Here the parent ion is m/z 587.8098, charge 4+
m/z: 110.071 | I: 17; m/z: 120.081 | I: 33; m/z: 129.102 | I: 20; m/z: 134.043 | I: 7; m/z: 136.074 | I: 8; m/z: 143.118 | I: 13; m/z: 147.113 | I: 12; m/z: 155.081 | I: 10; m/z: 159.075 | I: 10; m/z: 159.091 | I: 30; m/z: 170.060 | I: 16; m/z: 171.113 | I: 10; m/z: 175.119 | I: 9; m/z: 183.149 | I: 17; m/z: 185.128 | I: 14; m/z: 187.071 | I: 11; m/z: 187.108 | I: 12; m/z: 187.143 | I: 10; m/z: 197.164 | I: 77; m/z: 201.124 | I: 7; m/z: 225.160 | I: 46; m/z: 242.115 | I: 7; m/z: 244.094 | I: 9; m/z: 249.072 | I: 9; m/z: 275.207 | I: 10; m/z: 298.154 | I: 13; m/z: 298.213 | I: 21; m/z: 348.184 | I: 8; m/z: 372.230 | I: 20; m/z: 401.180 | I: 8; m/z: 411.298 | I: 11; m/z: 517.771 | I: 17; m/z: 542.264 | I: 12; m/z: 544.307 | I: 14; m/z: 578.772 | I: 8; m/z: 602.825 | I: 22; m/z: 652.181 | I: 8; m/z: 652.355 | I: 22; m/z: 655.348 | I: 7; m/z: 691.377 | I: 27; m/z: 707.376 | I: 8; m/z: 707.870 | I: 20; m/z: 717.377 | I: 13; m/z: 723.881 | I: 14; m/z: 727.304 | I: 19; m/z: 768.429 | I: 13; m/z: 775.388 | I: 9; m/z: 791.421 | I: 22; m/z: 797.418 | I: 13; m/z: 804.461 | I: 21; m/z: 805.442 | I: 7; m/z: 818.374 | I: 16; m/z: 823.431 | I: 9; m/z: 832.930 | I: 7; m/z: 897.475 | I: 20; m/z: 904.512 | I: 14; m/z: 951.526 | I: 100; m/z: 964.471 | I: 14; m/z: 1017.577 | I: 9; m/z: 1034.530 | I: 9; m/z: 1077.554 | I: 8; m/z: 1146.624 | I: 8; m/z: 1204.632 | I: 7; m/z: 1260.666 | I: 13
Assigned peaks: H immonium (110.071), F immonium (120.081), y1-H2O (129.102), y1 (147.113), W immonium (159.091), y2-NH3 (187.108), b2-NH3 (298.154), y4 (348.184), b7-NH3++ (401.180), y10++ (517.771), y6 (542.264), y12++ (602.825), y13++ (652.355), y7 (655.348), y14-H2O++ (707.376), y14-NH3++ (707.870), b13-H2O++ (717.377), y8 (768.429), b7 (818.374), y16++ (823.431), y9 (897.475), y10 (1034.530), y12 (1204.632)
Candidate: WKGPSFDVQVGLHELLGHGSGK
Probability: 99%
Chemical formula: C107H162N30O30; Precursor mass error: +1.2 ppm; Backbone bonds with an ion: 11 of 21; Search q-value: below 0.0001; Order taken from the database: W1-F6, V8-Q9, G11-L12, G17-H18, G19-G21

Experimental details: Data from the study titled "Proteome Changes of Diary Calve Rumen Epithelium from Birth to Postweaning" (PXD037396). Sample species: Bos taurus. Recorded for this sample: strain: Holstein; material: rumen epithelium. The sample was digested using trypsin. Recorded with HCD fragmentation (instrument: Q Exactive HF).